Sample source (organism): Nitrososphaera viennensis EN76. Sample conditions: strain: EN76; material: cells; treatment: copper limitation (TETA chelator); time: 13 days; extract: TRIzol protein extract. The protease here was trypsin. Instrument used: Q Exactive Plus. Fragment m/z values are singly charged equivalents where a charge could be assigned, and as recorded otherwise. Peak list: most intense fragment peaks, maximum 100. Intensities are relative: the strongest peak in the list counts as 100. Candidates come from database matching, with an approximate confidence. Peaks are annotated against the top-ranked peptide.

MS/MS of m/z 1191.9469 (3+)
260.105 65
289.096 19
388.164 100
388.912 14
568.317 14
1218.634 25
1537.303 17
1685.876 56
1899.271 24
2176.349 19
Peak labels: 260.105 b2 | 289.096 internal C[+57.0215]Q | 388.164 b3 | 1218.634 y10 | 1537.303 y28²⁺ | 1685.876 y14
Potential peptides:
1. VC[+57.0215]QLATGTGGWPLSVFLTPNQKPFYVGTYFPK, uncertain
Observed mass: 3572.819 Da